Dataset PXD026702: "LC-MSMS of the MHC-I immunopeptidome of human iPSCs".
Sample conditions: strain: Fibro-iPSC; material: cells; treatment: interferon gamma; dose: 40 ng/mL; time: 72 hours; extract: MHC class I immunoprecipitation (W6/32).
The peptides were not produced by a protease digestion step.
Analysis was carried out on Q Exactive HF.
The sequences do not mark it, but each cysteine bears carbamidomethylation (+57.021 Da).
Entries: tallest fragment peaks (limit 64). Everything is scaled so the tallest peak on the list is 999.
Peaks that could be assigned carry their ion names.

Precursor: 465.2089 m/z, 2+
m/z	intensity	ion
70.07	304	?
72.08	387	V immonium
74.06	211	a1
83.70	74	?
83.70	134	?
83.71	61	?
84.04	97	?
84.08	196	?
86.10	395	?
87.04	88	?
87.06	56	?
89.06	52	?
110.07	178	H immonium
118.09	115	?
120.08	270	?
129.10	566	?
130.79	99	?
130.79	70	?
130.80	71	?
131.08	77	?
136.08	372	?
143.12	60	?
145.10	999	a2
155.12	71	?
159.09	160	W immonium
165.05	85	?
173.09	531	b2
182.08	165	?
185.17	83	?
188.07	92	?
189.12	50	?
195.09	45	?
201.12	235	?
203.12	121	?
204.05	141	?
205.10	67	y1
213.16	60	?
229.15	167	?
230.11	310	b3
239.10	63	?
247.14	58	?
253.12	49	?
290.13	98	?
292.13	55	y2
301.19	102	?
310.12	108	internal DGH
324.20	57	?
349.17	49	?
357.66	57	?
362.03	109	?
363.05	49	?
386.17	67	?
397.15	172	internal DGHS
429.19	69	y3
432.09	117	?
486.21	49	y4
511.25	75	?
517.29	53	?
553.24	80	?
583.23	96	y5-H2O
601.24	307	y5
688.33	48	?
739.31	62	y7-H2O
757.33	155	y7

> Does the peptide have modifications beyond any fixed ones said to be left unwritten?
No.

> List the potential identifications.
TAGVDGHSW 0.99

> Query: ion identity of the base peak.
You are looking at a2 at m/z 145.10, which corresponds to the first 2 residues (TA), charge 1+, minus CO.